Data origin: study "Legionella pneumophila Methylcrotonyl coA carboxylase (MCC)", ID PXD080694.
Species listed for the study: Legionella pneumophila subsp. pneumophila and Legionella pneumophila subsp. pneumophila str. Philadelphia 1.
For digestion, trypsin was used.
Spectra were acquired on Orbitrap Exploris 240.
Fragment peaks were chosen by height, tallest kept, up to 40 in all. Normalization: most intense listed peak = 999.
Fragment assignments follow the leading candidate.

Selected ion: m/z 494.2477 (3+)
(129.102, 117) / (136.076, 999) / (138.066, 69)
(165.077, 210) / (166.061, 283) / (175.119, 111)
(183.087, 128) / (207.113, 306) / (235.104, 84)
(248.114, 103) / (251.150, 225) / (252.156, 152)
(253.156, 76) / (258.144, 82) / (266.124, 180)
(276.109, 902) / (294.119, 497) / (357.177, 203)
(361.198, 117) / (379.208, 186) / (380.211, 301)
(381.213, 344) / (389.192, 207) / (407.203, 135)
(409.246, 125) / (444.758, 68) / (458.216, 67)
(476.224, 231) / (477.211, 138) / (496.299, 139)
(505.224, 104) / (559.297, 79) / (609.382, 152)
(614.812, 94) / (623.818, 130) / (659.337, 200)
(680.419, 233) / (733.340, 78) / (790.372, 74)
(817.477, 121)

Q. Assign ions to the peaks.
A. y1 +R 175.119, y4 +HLA 496.299, y5 +L 609.382, y6 +A 680.419, y7 +H 817.477, y7²⁺ 409.246, y8²⁺ +A 444.758, y10²⁺ +ND 559.297, y11²⁺ +E 623.818, y12²⁺ +A 659.337, b2 +YA 235.104, y11-H2O²⁺ 614.812, a2 207.113, immonium Y 136.076

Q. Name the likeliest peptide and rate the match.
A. YAENDAHALHLAR [0.99]

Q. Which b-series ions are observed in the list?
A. b2.

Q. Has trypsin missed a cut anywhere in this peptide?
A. None present.

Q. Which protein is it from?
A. Propionyl CoA carboxylase beta subunit (lpg1827, Q5ZUH1, Legionella pneumophila), residues 248 to 260.